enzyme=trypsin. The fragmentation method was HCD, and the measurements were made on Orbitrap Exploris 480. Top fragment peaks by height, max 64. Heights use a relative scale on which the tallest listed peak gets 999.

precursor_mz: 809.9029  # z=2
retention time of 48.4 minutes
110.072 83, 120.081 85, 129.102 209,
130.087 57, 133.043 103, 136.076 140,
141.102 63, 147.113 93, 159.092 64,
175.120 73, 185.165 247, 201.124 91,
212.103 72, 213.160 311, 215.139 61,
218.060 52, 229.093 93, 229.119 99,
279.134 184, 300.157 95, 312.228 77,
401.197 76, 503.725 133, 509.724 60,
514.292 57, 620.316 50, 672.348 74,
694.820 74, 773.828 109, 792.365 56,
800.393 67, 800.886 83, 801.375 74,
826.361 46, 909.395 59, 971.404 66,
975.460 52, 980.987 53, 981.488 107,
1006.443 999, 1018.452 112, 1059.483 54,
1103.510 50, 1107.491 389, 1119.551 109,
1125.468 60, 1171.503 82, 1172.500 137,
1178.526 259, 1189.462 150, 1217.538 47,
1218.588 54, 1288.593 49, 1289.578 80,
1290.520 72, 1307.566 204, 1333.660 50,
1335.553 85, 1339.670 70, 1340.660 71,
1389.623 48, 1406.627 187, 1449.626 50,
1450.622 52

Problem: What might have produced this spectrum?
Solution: LVVEATPC(cam)ETGWTR - high

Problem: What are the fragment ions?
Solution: imm(C(cam)) = 133.043, imm(W) = 159.092, y(1) = 175.120, a(2) = 185.165, internal VE-CO = 201.124, b(2) = 213.160, internal VE = 229.119, internal VEA = 300.157, b(3) = 312.228, y(8)++ = 503.725, y(5) = 620.316, y(12)-H2O++ = 694.820, parent-H2O++ = 800.886, y(7) = 909.395, y(8) = 1006.443, y(9) = 1107.491, y(10) = 1178.526, y(11) = 1307.566, y(12)-NH3 = 1389.623, y(12) = 1406.627

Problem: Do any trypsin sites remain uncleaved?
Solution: There are none.

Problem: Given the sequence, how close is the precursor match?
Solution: The error is +5.7 ppm relative to the theoretical m/z of 809.8983.

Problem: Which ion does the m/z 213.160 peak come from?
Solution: Ion: b(2). m/z: 213.160. Corresponds to the first 2 residues (LV), charge 1+.

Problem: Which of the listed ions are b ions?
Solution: b2 and b3.